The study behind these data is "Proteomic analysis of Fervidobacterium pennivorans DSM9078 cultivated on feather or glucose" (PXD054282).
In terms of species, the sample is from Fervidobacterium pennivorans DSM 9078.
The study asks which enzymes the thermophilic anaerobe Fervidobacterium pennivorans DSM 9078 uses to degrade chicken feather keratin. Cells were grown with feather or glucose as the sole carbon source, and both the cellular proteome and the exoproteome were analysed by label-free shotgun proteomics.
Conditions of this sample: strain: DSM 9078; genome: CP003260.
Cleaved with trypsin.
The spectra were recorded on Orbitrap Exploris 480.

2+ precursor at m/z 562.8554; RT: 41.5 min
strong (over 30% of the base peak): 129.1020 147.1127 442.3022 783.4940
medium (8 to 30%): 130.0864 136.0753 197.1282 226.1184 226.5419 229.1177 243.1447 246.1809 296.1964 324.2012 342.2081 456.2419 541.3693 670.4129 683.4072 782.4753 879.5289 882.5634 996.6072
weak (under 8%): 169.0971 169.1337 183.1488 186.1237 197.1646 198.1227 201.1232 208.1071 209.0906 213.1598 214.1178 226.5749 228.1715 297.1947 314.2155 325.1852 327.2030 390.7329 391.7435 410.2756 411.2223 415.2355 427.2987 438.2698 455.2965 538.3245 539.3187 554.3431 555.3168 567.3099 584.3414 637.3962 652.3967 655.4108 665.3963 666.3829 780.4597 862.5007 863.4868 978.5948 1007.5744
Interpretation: KNVIEVPVVK (prob. 99%)
Modifications: none
Chemical formula: C52H93N13O14
Error: -0.2 ppm
Share of listed intensity explained: 82%
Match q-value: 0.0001
Protein's organism: Fervidobacterium pennivorans
Residues whose order the peaks leave open: none
Ions assigned:
129.1020 → y1-H2O
442.3022 → y4
147.1127 → y1
783.4940 → y7
683.4072 → b6
246.1809 → y2
996.6072 → y9
879.5289 → b8
882.5634 → y8
670.4129 → y6
130.0864 → y1-NH3
229.1177 → int(EV)
226.1184 → b2-NH3
541.3693 → y5
296.1964 → int(VPV)
243.1447 → b2
197.1282 → int(VP)
456.2419 → int(NVIE)
324.2012 → b3-H2O
214.1178 → int(NV)
325.1852 → b3-NH3
554.3431 → precursor-NH3^2
584.3414 → b5
186.1237 → int(NV-CO)
201.1232 → int(EV-CO)
666.3829 → b6-NH3
390.7329 → b7^2
228.1715 → y2-H2O
327.2030 → int(NVI)
169.1337 → int(VP-CO)
455.2965 → b4
652.3967 → y6-H2O
978.5948 → b9
862.5007 → b8-NH3
780.4597 → b7
427.2987 → a4
655.4108 → a6
314.2155 → a3
438.2698 → b4-NH3
567.3099 → b5-NH3
665.3963 → b6-H2O
213.1598 → int(VI)